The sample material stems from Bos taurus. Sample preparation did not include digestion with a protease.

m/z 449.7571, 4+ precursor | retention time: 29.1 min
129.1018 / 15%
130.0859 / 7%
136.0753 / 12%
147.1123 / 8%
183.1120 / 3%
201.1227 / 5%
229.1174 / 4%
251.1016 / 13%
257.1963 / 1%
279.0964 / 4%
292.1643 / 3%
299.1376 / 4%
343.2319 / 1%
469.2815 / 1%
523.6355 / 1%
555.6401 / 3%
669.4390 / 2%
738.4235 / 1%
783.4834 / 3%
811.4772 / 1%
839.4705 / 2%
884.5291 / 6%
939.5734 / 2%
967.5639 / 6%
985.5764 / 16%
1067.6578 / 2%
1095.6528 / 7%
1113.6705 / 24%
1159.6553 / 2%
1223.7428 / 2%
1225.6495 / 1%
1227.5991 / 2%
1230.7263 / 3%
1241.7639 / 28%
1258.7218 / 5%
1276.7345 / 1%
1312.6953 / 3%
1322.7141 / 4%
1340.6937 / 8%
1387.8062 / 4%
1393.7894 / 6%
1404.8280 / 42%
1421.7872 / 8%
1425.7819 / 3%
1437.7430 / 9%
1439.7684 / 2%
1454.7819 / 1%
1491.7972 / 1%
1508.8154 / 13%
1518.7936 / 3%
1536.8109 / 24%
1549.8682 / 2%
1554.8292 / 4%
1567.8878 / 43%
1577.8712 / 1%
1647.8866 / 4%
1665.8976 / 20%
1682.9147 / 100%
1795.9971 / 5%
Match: LDYYKKTTNGRLPVK [65%]; or IDYYKKTTNGRLPVK [30%]
These differ only by I and L, which have the same mass.
Peak annotations for the leading candidate: 147.1123 y1, 343.2319 y3, 669.4390 y6, 783.4834 y7, 884.5291 y8, 985.5764 y9, 1113.6705 y10, 1241.7639 y11, 1404.8280 y12, 1567.8878 y13, 1682.9147 y14, 229.1174 b2, 1340.6937 b11, 129.1018 y1-H2O, 130.0859 y1-NH3, 967.5639 y9-H2O, 1095.6528 y10-H2O, 1387.8062 y12-NH3, 1549.8682 y13-H2O, 1665.8976 y14-NH3, 201.1227 a2, 1312.6953 a11, 1795.9971 precursor, 251.1016 int DY-CO, 257.1963 int KK, 279.0964 int DY, 292.1643 int YK, 136.0753 imm. Y